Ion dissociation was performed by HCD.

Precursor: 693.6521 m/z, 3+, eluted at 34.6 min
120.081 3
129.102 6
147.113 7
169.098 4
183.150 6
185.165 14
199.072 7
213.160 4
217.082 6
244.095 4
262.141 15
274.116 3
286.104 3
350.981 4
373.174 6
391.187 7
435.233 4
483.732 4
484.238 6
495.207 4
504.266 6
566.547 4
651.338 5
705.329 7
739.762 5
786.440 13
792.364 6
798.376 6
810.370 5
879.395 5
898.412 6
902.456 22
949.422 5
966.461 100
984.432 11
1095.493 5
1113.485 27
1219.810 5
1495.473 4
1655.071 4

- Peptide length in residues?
  Its length is 19 residues.

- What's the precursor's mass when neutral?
  From (m/z − 1.00728) × 3 we get 2077.934 Da.

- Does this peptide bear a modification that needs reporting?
  Yes. What should be reported: oxidation on M14.

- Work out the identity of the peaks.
  y1 147.113; y2 262.141; y3 391.187; y4 504.266; y5 651.338; y6 798.376; y8 966.461; y8²⁺ 483.732; y9 1095.493; b4 435.233; b8 810.370; b10 984.432; b11 1113.485; y1-H2O 129.102; y3-H2O 373.174; y8-CH4SO 902.456; y8-NH3 949.422; b7-H2O 705.329; b8-H2O 792.364; b9-H2O 879.395; a2 183.150; int(PA) 169.098; int(SE-H2O) 199.072; int(SE) 217.082; F immonium 120.081

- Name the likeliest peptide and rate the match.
  #1 PLSHSSNSSSEPAM(ox)FIEDK, probability 99%

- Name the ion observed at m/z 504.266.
  The identity of the m/z 504.266 peak is y4: the last 4 residues (IEDK), charge 1+.

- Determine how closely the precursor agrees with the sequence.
  Error in ppm: +4.0 (calculated m/z 693.6494).